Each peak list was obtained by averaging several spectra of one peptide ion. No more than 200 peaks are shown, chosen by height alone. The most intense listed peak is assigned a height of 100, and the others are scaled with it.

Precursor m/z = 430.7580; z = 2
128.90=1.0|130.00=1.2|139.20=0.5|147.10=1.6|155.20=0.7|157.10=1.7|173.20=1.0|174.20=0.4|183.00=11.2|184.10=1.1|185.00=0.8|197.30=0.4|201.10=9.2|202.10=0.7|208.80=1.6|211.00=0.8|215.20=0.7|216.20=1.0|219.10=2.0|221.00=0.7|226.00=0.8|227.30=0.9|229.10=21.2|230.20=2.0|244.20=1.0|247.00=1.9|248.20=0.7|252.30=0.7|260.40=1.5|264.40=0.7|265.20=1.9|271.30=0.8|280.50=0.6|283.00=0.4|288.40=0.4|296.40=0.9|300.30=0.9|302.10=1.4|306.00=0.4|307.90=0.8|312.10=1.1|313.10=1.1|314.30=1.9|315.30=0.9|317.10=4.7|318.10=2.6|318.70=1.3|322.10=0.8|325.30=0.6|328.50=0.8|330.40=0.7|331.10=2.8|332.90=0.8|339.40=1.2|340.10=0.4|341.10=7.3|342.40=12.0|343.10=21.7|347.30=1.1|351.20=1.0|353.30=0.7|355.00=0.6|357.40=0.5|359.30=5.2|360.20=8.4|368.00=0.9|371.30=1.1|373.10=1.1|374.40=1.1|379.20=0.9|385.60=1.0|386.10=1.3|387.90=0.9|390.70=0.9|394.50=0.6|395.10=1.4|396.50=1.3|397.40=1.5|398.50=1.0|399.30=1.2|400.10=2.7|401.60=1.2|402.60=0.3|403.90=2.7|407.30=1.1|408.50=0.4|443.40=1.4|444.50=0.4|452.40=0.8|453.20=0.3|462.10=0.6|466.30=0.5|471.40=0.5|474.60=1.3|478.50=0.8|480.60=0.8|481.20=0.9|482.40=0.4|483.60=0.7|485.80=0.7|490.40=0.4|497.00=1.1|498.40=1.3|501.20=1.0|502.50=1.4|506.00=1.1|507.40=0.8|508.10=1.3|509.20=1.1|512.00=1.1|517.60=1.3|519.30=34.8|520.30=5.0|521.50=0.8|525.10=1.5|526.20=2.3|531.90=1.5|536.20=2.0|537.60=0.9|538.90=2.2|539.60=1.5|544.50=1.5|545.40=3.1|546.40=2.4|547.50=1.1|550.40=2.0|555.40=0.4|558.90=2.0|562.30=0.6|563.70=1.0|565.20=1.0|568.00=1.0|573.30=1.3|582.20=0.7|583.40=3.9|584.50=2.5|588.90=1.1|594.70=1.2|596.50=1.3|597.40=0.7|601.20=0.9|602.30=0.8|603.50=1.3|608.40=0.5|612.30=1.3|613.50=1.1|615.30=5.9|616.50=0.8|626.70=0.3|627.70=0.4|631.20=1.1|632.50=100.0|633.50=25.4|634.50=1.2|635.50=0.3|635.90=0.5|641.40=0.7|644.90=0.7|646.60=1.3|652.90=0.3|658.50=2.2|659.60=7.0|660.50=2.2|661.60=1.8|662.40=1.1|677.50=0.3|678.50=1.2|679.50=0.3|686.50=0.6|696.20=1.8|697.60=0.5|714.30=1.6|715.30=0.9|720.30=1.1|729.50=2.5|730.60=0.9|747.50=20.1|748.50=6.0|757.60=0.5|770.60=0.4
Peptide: LDITTGLK
Conf.: 99%
Calculated monoisotopic mass: 859.5015 Da; Matched intensity: 52%; Bonds covered: 4 of 7; Residues the ladder does not order: G6-K8
Labelled peaks: y(3) at 317.10 | y(5) at 519.30 | y(6) at 632.50 | y(7) at 747.50 | b(2) at 229.10 | b(3) at 342.40 | y(6)-NH3 at 615.30 | y(7)-H2O at 729.50 | b(5)-H2O at 526.20 | b(6)-H2O at 583.40 | a(2) at 201.10 | y(5) M+1 at 520.30 | y(6) M+1 at 633.50 | y(7)-H2O M+1 at 730.60 | y(7) M+1 at 748.50

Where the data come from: The sample was sourced from Schizosaccharomyces pombe. MS2 fragmentation method: CID. The fragment scans are low resolution (about ±0.5 m/z).